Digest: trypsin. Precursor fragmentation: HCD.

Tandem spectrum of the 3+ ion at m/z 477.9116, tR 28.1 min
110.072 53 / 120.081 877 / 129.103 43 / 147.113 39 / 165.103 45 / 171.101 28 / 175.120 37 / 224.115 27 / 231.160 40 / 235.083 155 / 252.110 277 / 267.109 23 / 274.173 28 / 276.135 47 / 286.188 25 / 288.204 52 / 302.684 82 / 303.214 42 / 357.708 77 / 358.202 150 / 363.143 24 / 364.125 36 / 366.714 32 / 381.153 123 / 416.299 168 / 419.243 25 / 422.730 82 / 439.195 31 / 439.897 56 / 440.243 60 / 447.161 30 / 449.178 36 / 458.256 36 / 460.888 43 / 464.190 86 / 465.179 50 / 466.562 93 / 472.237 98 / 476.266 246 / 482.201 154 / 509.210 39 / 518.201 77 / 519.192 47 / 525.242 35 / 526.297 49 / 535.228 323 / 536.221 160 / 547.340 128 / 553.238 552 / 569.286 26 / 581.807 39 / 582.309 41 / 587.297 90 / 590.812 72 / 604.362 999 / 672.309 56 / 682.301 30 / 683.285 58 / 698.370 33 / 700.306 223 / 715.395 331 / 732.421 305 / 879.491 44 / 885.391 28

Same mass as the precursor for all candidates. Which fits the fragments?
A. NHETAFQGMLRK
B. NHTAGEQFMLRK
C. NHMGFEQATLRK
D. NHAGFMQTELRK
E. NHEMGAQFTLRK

Answer: A
A count of matched b and y ions gives 17 for A, 9 for B, 5 for C, 5 for D and 7 for E.

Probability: 99%
Fragment ions:
* 110.072 = Imm-H
* 120.081 = Imm-F
* 129.103 = y1-H2O
* 147.113 = y1
* 224.115 = a2
* 235.083 = b2-NH3
* 252.110 = b2
* 267.109 = int HE
* 274.173 = y4^2
* 276.135 = int FQ
* 286.188 = y2-NH3
* 302.684 = y5^2
* 303.214 = y2
* 358.202 = y6-NH3^2
* 363.143 = b3-H2O
* 364.125 = b3-NH3
* 366.714 = y6^2
* 381.153 = b3
* 416.299 = y3
* 439.195 = int HETA
* 439.897 = y11^3
* 458.256 = int GMLR
* 464.190 = b4-H2O
* 465.179 = b4-NH3
* 472.237 = p-NH3^3
* 482.201 = b4
* 525.242 = a5
* 535.228 = b5-H2O
* 547.340 = y4
* 553.238 = b5
* 581.807 = y10-H2O^2
* 582.309 = y10-H2O^2 M+1
* 590.812 = y10^2
* 604.362 = y5
* 672.309 = a6
* 682.301 = b6-H2O
* 683.285 = b6-NH3
* 700.306 = b6
* 715.395 = y6-NH3
* 732.421 = y6
* 879.491 = y7
* 885.391 = b8